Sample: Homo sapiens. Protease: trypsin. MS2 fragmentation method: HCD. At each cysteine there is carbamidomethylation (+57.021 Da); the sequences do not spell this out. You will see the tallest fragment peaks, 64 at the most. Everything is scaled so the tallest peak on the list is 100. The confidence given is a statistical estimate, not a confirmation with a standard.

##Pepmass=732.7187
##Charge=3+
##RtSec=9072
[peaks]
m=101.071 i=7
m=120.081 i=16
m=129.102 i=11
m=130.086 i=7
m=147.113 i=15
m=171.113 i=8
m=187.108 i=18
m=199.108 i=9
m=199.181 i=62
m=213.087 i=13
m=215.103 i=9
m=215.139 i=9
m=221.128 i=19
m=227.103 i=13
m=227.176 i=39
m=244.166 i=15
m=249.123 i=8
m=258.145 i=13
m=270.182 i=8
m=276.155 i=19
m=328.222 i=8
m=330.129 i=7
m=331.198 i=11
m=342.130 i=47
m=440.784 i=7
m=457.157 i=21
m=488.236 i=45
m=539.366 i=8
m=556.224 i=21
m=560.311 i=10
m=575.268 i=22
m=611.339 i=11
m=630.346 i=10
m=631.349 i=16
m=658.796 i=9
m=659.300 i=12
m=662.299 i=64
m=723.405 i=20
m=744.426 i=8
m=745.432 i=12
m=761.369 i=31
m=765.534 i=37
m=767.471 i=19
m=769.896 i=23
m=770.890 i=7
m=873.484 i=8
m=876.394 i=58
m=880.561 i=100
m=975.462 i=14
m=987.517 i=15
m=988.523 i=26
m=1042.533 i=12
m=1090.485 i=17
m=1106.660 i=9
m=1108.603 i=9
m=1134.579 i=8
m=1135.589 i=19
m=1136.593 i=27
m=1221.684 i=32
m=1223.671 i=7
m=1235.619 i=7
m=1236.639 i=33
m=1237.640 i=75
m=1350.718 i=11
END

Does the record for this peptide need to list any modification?
No.

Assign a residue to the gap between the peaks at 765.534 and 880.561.
The spacing of 115.027 matches aspartate (D), whose residue mass is 115.027.

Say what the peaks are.
147.11 → y1 +K
276.16 → y2 +E
488.24 → y4 +PD
575.27 → y5 +S
662.30 → y6 +S
761.37 → y7 +V
876.39 → y8 +D
975.46 → y9 +V
1090.49 → y10 +D
658.80 → y12(2+) +PE
171.11 → b2 +IG
270.18 → b3 +V
539.37 → b5 +IR
765.53 → b7 +LL
880.56 → b8 +D
440.78 → b8(2+)
1106.66 → b10 +PE
1221.68 → b11 +D
611.34 → b11(2+)
129.10 → y1-H2O
130.09 → y1-NH3
258.15 → y2-H2O
187.11 → internal VS
199.11 → internal PE-CO
199.18 → internal LL-CO
213.09 → internal DP
215.10 → internal DV
227.10 → internal PE
227.18 → internal LL
330.13 → internal DVD
342.13 → internal DPE
457.16 → internal DPED
556.22 → internal PEDVD
659.30 → y12(2+) M+1

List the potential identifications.
IGVIRLLDPEDVDVSSPDEK (0.99)

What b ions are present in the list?
b2, b3, b5, b7, b8, b10 and b11.